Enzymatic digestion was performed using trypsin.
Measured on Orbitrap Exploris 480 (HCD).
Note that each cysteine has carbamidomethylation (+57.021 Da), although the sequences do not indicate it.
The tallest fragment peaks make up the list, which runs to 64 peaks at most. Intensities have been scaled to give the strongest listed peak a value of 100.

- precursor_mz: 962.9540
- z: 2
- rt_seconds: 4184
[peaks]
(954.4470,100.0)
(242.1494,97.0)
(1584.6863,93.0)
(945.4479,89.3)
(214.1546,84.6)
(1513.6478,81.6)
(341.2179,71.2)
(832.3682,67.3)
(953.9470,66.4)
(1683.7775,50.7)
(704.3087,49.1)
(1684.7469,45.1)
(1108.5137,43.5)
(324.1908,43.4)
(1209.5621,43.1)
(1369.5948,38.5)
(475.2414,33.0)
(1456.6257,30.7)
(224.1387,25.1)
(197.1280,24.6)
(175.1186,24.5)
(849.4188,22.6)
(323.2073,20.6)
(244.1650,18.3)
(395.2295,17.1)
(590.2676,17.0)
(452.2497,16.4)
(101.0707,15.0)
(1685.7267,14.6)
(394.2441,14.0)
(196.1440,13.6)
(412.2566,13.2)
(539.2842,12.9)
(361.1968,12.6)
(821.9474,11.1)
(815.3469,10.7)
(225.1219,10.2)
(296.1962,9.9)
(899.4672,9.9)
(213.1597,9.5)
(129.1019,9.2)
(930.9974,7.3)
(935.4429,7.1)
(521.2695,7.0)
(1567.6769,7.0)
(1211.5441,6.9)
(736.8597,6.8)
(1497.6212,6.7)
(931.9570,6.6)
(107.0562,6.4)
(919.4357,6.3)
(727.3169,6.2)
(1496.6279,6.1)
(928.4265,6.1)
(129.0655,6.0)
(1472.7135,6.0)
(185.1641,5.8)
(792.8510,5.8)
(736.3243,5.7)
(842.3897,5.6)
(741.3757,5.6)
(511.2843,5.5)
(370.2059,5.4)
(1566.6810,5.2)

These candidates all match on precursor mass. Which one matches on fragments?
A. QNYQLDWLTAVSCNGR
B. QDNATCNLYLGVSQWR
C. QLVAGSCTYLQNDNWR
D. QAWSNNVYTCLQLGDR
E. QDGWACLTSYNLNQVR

Choice C, QLVAGSCTYLQNDNWR. Matches (b and y ions) = 1 for A, 2 for B, 17 for C, 1 for D and 1 for E.

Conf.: almost certain
Assignments: y(1) 175.1186; y(2) 361.1968; y(3) 475.2414; y(4) 590.2676; y(5) 704.3087; y(6) 832.3682; y(7) 945.4479; y(8) 1108.5137; y(9) 1209.5621; y(10) 1369.5948; y(11) 1456.6257; y(12) 1513.6478; y(13) 1584.6863; y(13)^2 792.8510; b(2) 242.1494; b(3) 341.2179; b(4) 412.2566; y(6)-NH3 815.3469; y(7)-NH3 928.4265; y(12)-NH3 1496.6279; y(13)-H2O 1566.6810; b(2)-H2O 224.1387; b(2)-NH3 225.1219; b(3)-H2O 323.2073; b(3)-NH3 324.1908; b(4)-H2O 394.2441; b(4)-NH3 395.2295; b(5)-NH3 452.2497; b(6)-NH3 539.2842; a(1) 101.0707; a(2) 214.1546; prec-H2O^2 953.9470; AG internal 129.0655; LV-CO internal 185.1641; LV internal 213.1597; prec-H2O^2+i 954.4470; y(12)-NH3+i 1497.6212; y(13)-H2O+i 1567.6769